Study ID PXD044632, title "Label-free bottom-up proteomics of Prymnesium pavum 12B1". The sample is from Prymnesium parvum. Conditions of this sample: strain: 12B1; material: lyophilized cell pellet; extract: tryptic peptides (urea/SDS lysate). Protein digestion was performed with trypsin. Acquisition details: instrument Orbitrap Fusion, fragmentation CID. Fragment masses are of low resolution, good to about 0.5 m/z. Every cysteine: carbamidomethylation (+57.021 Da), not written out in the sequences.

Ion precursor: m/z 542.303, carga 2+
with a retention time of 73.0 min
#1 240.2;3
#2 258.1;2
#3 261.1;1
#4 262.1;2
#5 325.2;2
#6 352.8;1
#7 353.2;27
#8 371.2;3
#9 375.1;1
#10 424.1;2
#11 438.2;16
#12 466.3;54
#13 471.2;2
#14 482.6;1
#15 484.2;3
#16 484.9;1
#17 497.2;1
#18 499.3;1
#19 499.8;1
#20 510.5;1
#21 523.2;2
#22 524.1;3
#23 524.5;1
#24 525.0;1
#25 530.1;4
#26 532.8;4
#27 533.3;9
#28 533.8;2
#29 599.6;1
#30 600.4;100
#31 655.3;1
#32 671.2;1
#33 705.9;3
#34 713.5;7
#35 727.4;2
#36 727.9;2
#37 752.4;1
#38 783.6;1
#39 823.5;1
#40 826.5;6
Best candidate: EQLLPQLDK - 0.99
Modified residues: none; Explained intensity: 76%; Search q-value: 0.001; Protein: ATP-grasp domain-containing protein (AB1Y20_020128, A0AB34JWF2); Location: 822-830; Order not fixed by the main ion series: E1-Q2, P5-K9
Explained peaks:
mz,ion
240.2,b2-H2O
353.2,b3-H2O
371.2,b3
466.3,b4-H2O
484.2,b4
533.3,prec-H2O^2+
600.4,y5
713.5,y6
826.5,y7